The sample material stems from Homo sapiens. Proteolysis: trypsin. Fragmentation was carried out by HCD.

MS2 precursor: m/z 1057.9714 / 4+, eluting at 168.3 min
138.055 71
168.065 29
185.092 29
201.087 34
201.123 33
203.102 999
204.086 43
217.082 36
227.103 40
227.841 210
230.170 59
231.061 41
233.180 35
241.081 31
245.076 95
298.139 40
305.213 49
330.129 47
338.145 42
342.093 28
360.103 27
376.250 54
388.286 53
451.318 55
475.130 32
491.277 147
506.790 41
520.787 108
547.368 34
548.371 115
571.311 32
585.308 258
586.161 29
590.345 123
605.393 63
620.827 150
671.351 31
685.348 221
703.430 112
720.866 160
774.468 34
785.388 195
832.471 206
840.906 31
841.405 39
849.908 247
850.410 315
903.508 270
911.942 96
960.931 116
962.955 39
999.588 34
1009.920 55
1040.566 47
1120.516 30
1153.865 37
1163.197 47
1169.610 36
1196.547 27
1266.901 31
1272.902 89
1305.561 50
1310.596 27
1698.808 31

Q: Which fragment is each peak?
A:
203.10 → y2 +PS
376.25 → b1 +(tmtpro)-A
491.28 → b2 +D
590.35 → b3 +V
703.43 → b4 +L
832.47 → b5 +E
903.51 → b6 +A
1040.57 → b7 +H
520.79 → b7²⁺
1169.61 → b8 +E
585.31 → b8²⁺
620.83 → b9²⁺ +A
685.35 → b10²⁺ +E
720.87 → b11²⁺ +A
785.39 → b12²⁺ +E
1698.81 → b13 +E
849.91 → b13²⁺
962.96 → b15²⁺ +PE
185.09 → y2-H2O
840.91 → b13-H2O²⁺
201.09 → internal EA
217.08 → internal ED-CO
227.10 → internal EP
231.06 → internal DD
245.08 → internal ED
298.14 → internal PEA
330.13 → internal EAE
338.15 → internal EAH
342.09 → internal EDD-H2O
360.10 → internal EDD
475.13 → internal DDED
305.21 → cleaved tag
841.41 → b13-H2O²⁺ iso1
850.41 → b13²⁺ iso1

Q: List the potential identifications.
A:
1. (tmtpro)-ADVLEAHEAEAEEPEAGK(tmtpro)S(ph)EAEDDEDEVDDLPS 98%

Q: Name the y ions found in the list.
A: y2.

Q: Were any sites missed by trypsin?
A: 1, on the C-terminal side of K18.

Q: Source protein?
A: Kinase suppressor of Ras 1 (KSR1, Q8IVT5), residues 551 to 583.

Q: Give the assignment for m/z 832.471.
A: That peak, m/z 832.471, is b5: the first 5 residues (ADVLE), charge 1+.